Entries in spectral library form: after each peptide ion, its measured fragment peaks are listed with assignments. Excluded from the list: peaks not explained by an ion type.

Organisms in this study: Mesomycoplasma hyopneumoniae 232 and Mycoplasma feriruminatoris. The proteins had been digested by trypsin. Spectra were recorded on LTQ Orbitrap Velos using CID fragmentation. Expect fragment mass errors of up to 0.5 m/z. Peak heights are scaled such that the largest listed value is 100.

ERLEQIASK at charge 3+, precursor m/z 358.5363
-----
147.16,3 [y1]
200.14,16 [b3 2+]
209.73,5 [y4 2+]
234.17,9 [y2]
255.77,8 [b4-H2O 2+]
287.20,2 [y3-H2O]
305.23,100 [y3]
319.80,31 [b5-H2O 2+]
328.88,19 [b5 2+]
371.34,6 [a3]
376.34,20 [b6-H2O 2+]
381.25,13 [b3-H2O]
385.33,10 [b6 2+]
418.29,42 [y4]
419.31,6 [y4 M+1]
510.35,14 [b4-H2O]
546.40,5 [y5]
638.37,21 [b5-H2O]
639.41,6 [b5-H2O M+1]
656.39,10 [b5]
657.48,3 [b5 M+1]
-----
Confidence: almost certain, 99%